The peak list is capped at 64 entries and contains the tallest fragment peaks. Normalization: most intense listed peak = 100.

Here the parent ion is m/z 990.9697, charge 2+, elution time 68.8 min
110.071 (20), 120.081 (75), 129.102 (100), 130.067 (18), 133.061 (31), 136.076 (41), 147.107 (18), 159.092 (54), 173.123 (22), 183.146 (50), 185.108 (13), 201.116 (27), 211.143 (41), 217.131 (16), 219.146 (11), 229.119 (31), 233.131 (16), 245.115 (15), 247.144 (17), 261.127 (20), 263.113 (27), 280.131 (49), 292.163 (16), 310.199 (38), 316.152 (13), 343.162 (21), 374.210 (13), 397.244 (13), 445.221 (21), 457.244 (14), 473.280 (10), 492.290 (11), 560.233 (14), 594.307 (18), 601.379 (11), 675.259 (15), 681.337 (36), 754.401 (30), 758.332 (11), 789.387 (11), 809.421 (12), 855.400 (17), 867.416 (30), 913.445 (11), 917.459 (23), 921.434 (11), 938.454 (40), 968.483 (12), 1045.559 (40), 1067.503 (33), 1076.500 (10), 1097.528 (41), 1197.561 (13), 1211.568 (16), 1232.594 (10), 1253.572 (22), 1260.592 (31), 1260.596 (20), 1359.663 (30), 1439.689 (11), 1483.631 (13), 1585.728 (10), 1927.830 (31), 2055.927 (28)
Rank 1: LDNPSGSLEFHLEYVFN (0.90)
Formula: C91H129N21O29; Precursor error: -0.8 ppm; Intensity explained: 20%; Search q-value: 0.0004; Order taken from the database: L1-D2, P4-H11, L12-E13, Y14-V15
Assigned peaks: Imm-H 110.071; Imm-F 120.081; y(1) 133.061; Imm-Y 136.076; b(2) 229.119; y(2) 280.131; b(3) 343.162; b(11) 1197.561; b(13) 1439.689; b(14)-17 1585.728

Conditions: Peptides were generated by digestion with trypsin.